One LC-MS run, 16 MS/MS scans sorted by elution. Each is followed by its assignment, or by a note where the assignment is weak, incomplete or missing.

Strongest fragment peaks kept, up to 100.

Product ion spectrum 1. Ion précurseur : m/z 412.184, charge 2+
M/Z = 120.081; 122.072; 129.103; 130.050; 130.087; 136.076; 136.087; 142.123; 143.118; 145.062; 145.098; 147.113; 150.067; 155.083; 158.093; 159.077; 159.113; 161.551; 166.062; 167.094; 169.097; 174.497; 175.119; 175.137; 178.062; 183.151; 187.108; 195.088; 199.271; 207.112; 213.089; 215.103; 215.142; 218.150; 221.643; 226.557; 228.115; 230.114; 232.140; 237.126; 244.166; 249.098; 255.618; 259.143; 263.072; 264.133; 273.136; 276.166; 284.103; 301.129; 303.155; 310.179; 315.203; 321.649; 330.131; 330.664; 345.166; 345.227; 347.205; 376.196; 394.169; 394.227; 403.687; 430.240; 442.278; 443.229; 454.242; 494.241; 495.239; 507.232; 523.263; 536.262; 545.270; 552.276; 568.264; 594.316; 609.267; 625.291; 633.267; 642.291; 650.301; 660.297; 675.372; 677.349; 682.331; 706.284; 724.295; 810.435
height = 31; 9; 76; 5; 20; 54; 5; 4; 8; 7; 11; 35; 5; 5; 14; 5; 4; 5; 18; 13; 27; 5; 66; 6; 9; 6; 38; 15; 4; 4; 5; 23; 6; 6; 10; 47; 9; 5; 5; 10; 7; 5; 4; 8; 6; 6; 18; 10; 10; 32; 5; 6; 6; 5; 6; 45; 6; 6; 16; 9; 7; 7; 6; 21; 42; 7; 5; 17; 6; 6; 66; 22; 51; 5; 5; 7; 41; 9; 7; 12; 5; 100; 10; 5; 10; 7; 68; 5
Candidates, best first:
1. VDDM(ox)ATR (confidence 99%)
Matched intensity: 34% | Protein match: beta-glucosidase (FOMPIDRAFT_1131187, S8DS52) | Precursor neutral mass: 822.353 Da
Peak identities: y1-NH3 158.09; y1 175.12; a2 187.11; b2 215.10; y2-NH3 259.14; y2 276.17; b3 330.13; y3 347.21; y4-CH4SO 430.24; y4 494.24; y5-CH4SO 545.27; y5 609.27; y6-CH4SO 660.30; y6-H2O 706.28; y6 724.30

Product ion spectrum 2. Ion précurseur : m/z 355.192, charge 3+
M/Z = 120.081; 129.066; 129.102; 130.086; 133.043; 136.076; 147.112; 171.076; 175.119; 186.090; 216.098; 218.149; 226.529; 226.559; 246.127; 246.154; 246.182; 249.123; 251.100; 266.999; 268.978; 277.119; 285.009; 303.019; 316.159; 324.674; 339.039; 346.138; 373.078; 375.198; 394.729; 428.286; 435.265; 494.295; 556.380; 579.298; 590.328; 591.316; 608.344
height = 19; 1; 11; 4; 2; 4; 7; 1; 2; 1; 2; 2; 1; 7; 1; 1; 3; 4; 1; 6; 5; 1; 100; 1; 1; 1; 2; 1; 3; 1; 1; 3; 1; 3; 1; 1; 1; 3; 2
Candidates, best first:
1. FEAC(cam)KPIAK (confidence 99%)
Matched intensity: 25% | Precursor neutral mass: 1062.554 Da
Peak identities: imm(F) 120.08; y1-H2O 129.10; y1-NH3 130.09; imm(C(cam)) 133.04; y1 147.11; y2 218.15; a2 249.12; b2 277.12; y4 428.29; y5 556.38

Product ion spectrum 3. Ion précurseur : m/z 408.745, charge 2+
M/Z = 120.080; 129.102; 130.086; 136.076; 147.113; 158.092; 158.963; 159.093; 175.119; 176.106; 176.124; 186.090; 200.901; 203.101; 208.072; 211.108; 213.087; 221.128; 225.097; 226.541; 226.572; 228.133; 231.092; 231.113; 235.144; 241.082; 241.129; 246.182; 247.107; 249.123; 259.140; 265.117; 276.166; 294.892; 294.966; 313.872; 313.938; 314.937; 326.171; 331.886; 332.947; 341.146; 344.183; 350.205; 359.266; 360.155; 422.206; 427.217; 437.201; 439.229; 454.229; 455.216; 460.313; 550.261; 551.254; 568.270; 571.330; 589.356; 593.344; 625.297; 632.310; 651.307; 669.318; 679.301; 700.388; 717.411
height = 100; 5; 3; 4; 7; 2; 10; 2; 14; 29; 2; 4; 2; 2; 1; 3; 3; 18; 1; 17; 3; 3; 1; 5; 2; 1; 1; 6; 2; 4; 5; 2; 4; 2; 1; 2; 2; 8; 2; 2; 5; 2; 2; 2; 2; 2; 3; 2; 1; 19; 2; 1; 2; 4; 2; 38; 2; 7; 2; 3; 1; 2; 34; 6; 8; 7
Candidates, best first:
1. VQETIVK (confidence 90%)
Matched intensity: 12% | Protein match: Glucose-methanol-choline oxidoreductase N-terminal domain-containing protein (FOMPIDRAFT_1030775, S8FNA5) | Precursor neutral mass: 815.475 Da
Peak identities: y1-H2O 129.10; y1-NH3 130.09; y1 147.11; b2-NH3 211.11; b2 228.13; y2 246.18; y6-H2O^2+ 350.21; y3 359.27; y4 460.31; y5 589.36; y6-NH3 700.39; y6 717.41

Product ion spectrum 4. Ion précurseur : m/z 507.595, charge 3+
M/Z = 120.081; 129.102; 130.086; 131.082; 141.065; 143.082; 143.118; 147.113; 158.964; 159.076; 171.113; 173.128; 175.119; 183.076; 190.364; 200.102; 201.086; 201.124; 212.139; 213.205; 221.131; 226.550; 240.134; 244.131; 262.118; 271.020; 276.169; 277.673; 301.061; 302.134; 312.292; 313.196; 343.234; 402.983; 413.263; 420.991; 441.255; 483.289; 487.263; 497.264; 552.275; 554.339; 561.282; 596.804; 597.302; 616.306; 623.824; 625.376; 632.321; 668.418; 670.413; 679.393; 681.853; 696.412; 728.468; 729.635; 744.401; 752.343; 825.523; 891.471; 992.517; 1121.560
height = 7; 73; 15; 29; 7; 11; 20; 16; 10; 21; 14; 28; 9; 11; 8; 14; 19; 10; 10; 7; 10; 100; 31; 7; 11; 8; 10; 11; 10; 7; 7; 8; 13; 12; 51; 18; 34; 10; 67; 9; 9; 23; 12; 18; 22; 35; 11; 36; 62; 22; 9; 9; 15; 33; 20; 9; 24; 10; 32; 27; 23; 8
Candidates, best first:
1. GTVAAETFKEPSQR (confidence 99%)
Matched intensity: 35% | Protein match: FAD-binding PCMH-type domain-containing protein (FOMPIDRAFT_90942, S8FYJ2) | Precursor neutral mass: 1519.763 Da
Peak identities: imm(F) 120.08; a2 131.08; b2-H2O 141.07; b2 159.08; y1 175.12; b3-H2O 240.13; y4^2+ 244.13; int(AET) 302.13; y4 487.26; y9-H2O^2+ 552.28; y9^2+ 561.28; y10^2+ 596.80; y10^2+ M+1 597.30; y5 616.31; y11^2+ 632.32; y12^2+ 681.85; y6 744.40; y7 891.47; y8 992.52; y9 1121.56
Probable second peptide in the scan: RGQVIAAPGSIKPVK (3+, m/z 507.65): y1 147.11; y3 343.23; b4 441.26; b5 554.34; b6 625.38; b7 696.41; y7 728.47; y8 825.52

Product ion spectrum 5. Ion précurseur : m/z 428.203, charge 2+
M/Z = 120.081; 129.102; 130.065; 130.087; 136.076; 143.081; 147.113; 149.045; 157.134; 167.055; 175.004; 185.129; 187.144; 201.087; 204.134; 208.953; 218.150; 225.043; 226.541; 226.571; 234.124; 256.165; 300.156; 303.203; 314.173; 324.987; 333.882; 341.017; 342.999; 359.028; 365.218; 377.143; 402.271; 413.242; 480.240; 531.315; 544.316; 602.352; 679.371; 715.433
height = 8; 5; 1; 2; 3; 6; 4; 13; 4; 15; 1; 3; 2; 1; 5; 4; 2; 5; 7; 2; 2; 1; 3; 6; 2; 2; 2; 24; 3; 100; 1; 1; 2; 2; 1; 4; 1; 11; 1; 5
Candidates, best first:
1. NFNDFAK (confidence 90%)
Matched intensity: 10% | Protein match: Acid phosphatase (FOMPIDRAFT_1170659, S8DQ23) | Precursor neutral mass: 854.391 Da
Peak identities: imm(F) 120.08; y1-H2O 129.10; y1-NH3 130.09; y1 147.11; y2 218.15; a2 234.12; y3 365.22; y4 480.24

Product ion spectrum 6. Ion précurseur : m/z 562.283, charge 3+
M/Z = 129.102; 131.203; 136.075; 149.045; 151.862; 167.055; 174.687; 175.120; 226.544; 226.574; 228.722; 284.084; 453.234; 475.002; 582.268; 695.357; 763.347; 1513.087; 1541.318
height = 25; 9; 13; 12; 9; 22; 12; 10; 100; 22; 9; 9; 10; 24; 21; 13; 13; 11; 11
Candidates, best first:
1. AHLMEIQVNGGSVSDK (confidence 90%)
Matched intensity: 23% | Protein match: 60S ribosomal protein L3 (FOMPIDRAFT_1022664, S8FN91) | Precursor neutral mass: 1683.827 Da
Peak identities: y1-H2O 129.10; b4 453.23; b5 582.27; b6 695.36; y8 763.35

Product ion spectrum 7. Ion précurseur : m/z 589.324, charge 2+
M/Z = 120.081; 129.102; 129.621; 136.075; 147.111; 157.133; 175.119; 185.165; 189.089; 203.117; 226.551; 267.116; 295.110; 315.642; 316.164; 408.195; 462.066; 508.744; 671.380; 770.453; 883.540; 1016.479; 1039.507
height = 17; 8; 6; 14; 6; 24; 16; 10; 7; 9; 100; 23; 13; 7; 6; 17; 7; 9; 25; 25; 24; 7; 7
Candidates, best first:
1. M(ox)FLVNSPVVR (confidence 90%)
Matched intensity: 41% | Precursor neutral mass: 1176.633 Da
Peak identities: imm(F) 120.08; y1 175.12; a2 267.12; b2 295.11; b3 408.20; y6 671.38; y7 770.45; y8 883.54

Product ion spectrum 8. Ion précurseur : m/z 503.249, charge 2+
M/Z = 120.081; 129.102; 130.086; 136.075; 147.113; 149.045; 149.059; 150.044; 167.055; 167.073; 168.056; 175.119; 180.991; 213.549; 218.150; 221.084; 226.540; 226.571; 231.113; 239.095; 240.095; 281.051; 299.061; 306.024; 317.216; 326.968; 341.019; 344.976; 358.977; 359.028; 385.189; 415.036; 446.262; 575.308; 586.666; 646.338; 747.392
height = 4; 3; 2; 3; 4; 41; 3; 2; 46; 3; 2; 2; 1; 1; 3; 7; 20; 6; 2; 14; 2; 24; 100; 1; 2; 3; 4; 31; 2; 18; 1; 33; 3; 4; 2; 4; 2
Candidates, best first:
1. (pyro)-QFTAEEVAK (confidence 90%)
Matched intensity: 8% | Protein match: fumarate reductase (NADH) (FOMPIDRAFT_1025451, S8FCR1) | Precursor neutral mass: 1004.483 Da
Peak identities: imm(F) 120.08; y1-H2O 129.10; y1-NH3 130.09; y1 147.11; y2 218.15; a2 231.11; y3 317.22; y4 446.26; y5 575.31; y6 646.34; y7 747.39

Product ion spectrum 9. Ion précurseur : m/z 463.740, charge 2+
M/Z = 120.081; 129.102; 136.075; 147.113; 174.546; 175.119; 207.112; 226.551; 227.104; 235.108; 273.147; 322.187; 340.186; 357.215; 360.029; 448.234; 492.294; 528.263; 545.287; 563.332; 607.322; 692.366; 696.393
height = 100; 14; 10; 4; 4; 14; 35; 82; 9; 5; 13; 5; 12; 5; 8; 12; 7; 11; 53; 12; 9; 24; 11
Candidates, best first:
1. SFEAGLFR (confidence 99%)
Matched intensity: 44% | Protein match: Nuclear pore complex protein NUP96 C-terminal domain-containing protein (FOMPIDRAFT_1118865, S8EC92) | Precursor neutral mass: 925.465 Da
Peak identities: imm(F) 120.08; y1 175.12; a2 207.11; b2 235.11; y2 322.19; y4 492.29; y5 563.33; y6 692.37
Probable second peptide in the scan: KVEPELFPC(cam)LR (3+, m/z 463.25): b3 357.22; y3 448.23; y4 545.29; b6 696.39

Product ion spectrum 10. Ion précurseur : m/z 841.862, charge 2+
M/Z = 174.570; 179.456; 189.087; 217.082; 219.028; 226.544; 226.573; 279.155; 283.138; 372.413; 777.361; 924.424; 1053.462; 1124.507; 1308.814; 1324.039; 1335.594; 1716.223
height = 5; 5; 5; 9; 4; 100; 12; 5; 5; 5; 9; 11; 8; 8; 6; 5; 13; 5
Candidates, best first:
1. TDMPNAEFC(cam)AEIER (confidence 90%)
Matched intensity: 30% | Protein match: Choline/carnitine acyltransferase domain-containing protein (FOMPIDRAFT_1117071, S8EDA4) | Precursor neutral mass: 1681.709 Da
Peak identities: a2 189.09; b2 217.08; int(PNA) 283.14; y6 777.36; y7 924.42; y8 1053.46; y9 1124.51; y11 1335.59

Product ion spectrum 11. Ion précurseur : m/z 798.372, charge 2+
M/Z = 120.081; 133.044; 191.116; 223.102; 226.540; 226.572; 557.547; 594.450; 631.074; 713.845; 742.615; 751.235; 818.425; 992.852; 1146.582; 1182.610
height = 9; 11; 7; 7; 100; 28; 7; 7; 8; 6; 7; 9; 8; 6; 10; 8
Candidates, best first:
1. AFC(cam)AGGDVASVVEDAK (confidence 60%)
Precursor neutral mass: 1594.729 Da
Peak identities: imm(F) 120.08; imm(C(cam)) 133.04; a2 191.12; y8 818.43; y12 1146.58

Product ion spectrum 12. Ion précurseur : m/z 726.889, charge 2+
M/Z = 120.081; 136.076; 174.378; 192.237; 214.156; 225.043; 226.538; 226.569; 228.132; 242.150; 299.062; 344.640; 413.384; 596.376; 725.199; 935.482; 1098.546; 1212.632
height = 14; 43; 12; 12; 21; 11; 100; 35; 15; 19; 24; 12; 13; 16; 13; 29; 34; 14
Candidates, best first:
1. QLLYSASLDSSIR (confidence 90%)
Matched intensity: 34% | Precursor neutral mass: 1451.763 Da
Peak identities: imm(Y) 136.08; a2 214.16; b2 242.15; y9 935.48; y10 1098.55

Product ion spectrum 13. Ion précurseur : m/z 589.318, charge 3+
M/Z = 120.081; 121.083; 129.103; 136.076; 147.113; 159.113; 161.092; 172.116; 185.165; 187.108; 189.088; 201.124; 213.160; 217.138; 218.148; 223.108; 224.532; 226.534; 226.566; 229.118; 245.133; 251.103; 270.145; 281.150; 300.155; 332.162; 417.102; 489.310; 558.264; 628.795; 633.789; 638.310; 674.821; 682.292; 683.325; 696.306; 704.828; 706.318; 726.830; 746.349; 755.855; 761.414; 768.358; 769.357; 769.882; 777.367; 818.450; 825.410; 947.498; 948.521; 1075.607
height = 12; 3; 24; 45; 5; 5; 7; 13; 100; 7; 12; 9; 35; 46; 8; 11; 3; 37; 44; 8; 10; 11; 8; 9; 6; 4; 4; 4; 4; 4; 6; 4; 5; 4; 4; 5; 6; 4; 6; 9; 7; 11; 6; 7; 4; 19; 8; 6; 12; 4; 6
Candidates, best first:
1. MIVEAFKESLETGLAK (confidence 90%)
Matched intensity: 26% | Protein match: Phosphotransferase (FOMPIDRAFT_1023050, S8EAM8) | Precursor neutral mass: 1764.932 Da
Peak identities: imm(F) 120.08; imm(F) M+1 121.08; y1-H2O 129.10; y1 147.11; y2-NH3 201.12; a2 217.14; y2 218.15; b2 245.13; int(VEA) 300.16; y5 489.31; y14^2+ 761.41; y8 818.45; y9 947.50; y10 1075.61

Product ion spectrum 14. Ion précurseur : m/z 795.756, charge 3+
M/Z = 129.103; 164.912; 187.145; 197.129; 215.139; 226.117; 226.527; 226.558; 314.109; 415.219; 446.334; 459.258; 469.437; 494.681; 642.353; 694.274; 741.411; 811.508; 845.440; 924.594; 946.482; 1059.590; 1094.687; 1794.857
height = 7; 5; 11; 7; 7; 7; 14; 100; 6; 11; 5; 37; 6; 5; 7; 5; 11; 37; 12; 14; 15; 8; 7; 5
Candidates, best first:
1. LTEAINVSIDQAALTGESLPQSK (confidence 90%)
Matched intensity: 36% | Precursor neutral mass: 2384.246 Da
Peak identities: y1-H2O 129.10; a2 187.15; b2-H2O 197.13; b2 215.14; b4 415.22; y4 459.26; b6 642.35; b7 741.41; y8 845.44; y9 946.48

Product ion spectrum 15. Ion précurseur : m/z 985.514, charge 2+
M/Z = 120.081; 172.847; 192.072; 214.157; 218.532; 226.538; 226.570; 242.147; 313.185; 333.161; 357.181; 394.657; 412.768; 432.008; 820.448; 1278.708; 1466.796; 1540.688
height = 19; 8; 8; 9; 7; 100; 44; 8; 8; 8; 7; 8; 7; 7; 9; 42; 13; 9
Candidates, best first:
1. QLDFSTPFTLTTTTLQR (confidence 90%)
Matched intensity: 33% | Protein match: type I protein arginine methyltransferase (FOMPIDRAFT_1023851, S8FFP8) | Precursor neutral mass: 1969.013 Da
Peak identities: imm(F) 120.08; a2 214.16; b2 242.15; b3 357.18; y7 820.45; y11 1278.71; y13 1466.80

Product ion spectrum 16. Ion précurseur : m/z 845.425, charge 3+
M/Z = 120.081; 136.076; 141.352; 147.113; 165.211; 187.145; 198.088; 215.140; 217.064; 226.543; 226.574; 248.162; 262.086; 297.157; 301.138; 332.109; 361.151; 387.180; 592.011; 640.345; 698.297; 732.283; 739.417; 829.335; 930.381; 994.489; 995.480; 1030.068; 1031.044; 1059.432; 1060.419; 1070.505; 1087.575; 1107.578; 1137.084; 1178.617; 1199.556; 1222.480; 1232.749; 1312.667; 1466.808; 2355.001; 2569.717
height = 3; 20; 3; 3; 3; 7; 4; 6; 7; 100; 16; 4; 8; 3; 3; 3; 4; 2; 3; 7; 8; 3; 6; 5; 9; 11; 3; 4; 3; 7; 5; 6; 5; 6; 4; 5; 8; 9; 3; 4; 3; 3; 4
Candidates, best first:
1. M(ox)NVDTDTQFAYLAGIRDFVLTK (confidence 90%)
Matched intensity: 19% | Protein match: Fructose-bisphosphate aldolase (FOMPIDRAFT_1050906, S8FLI7) | Precursor neutral mass: 2533.253 Da
Peak identities: imm(F) 120.08; imm(Y) 136.08; y1 147.11; b2-CH4SO 198.09; y2 248.16; b2 262.09; b3-CH4SO 297.16; b3 361.15; y19^2+ 1087.58; y20^2+ 1137.08; y11 1232.75; y13 1466.81
Probable second peptide in the scan: HIFELVTDDELYETMC(cam)EYAR (3+, m/z 845.38): b5 640.35; y5 698.30; b6 739.42; y6 829.34; y7 930.38; y8 1059.43; b10 1199.56; y9 1222.48

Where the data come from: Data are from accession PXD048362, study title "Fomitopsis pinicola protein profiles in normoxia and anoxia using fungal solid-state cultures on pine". Species of origin: Fomitopsis pinicola. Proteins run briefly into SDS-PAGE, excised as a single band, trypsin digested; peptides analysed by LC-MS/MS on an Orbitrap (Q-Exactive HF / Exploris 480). Proteolytic enzyme: trypsin. The instrument was Orbitrap Exploris 480.